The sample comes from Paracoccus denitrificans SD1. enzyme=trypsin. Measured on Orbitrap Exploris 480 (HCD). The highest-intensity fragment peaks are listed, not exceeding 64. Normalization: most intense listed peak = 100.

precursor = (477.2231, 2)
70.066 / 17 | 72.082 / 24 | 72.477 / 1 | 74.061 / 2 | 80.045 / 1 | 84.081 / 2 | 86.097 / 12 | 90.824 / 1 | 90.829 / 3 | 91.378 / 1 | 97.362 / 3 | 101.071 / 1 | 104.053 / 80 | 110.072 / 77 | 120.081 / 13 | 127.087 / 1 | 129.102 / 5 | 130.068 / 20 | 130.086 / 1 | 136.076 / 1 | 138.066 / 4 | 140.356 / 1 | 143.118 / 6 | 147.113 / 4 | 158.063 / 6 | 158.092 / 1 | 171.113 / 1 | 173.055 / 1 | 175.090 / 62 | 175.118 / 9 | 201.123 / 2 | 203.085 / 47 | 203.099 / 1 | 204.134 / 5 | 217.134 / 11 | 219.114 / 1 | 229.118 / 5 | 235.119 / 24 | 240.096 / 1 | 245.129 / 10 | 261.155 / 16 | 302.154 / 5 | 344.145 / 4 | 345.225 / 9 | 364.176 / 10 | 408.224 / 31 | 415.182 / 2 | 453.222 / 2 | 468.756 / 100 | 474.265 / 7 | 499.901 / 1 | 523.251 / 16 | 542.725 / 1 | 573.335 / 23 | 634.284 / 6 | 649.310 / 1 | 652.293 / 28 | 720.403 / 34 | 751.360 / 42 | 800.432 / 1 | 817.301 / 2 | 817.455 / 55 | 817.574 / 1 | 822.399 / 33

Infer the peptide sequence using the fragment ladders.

Precursor: m/z 477.2231; charge: 2+; neutral mass: 952.432 Da.

Reading the y ions from the C-terminus, with water plus a proton (19.018) as the start:
y1 147.113: +128.095 = K
y2 204.134: +57.021 = G
y3 261.155: +57.021 = G
y4 408.224: +147.069 = F
y5 523.251: +115.027 = D
y6 652.293: +129.042 = E
y7 751.360: +99.067 = V
y8 822.399: +71.039 = A
Delta mass, final y ion to intact peptide (MH+): 131.04 = M

Beginning at a proton (1.007), read the b ions from the N-terminus:
b2 203.085: +202.078 = a mass that would fit A + M, or C + V, or D + S, or T + T
b3 302.154: +99.069 = V

The peptide MAVEDFGGK is the match, with a theoretical mass of 952.432 Da.

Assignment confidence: 0.99
Peak labels: Imm-M 104.05; a(2) 175.09; b(2) 203.09; y(7) 751.36; y(8) 822.40; y(4) 408.22; y(6) 652.29; Imm-V 72.08; y(3) 261.16; y(5) 523.25; Imm-F 120.08; y(6)-H2O 634.28; int AV-CO 143.12; y(2) 204.13; y(1)-H2O 129.10; b(3) 302.15; int VE 229.12; int VED 344.15; y(1) 147.11; Imm-K-NH3 84.08; int AVED 415.18; int VE-CO 201.12; y(1)-NH3 130.09; int AV 171.11
Looks chimeric with: HPFVEGLR/2 at m/z 477.76, with y(1) 175.12; b(2) 235.12; y(3) 345.23; y(4) 474.27; y(5) 573.34; y(6) 720.40; y(7) 817.46